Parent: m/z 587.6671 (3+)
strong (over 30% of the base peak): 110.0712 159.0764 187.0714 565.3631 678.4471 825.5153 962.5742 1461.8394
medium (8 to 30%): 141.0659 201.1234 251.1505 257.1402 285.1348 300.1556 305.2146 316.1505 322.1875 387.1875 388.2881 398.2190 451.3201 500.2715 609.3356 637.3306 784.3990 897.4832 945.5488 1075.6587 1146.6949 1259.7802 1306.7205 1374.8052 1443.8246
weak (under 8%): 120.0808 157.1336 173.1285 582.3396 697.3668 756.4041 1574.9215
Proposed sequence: DALSDLALHFLNK(tmtpro)
Probability correct: 0.99
Elemental formula: C74[13C]7H130N18[15N]2O23
Explained intensity: 86%
Bonds covered: 11 of 12
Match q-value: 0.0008
From protein: T-complex protein 1 subunit delta (Cct4, Q7TPB1)
Location: 307-319
Stretches of unproven order: D1-A2
Interpreted peaks: 110.0712 -> imm. H | 120.0808 -> imm. F | 159.0764 -> a(2) | 173.1285 -> internal-LS-28 | 187.0714 -> b(2) | 201.1234 -> internal-LS | 251.1505 -> internal-LH | 257.1402 -> internal-HF-28 | 285.1348 -> internal-HF | 300.1556 -> b(3) | 305.2146 -> tag ion | 316.1505 -> internal-LSD | 322.1875 -> internal-ALH | 387.1875 -> b(4) | 398.2190 -> internal-LHF | 451.3201 -> y(1) | 565.3631 -> y(2) | 678.4471 -> y(3) | 825.5153 -> y(4) | 945.5488 -> y(5)-17 | 962.5742 -> y(5) | 1075.6587 -> y(6) | 1146.6949 -> y(7) | 1259.7802 -> y(8) | 1374.8052 -> y(9) | 1443.8246 -> y(10)-18 | 1461.8394 -> y(10) | 1574.9215 -> y(11)

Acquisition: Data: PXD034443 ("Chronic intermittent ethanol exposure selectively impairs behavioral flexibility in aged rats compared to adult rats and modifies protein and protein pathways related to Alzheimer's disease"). The sample is from Rattus norvegicus. Recorded for this sample: material: hippocampus; time: young adult (8 weeks old at start); tmt mix: ethanol gavage and water gavage rats; fraction: 9. The digestion used trypsin. Note that the instrument was Q Exactive HF.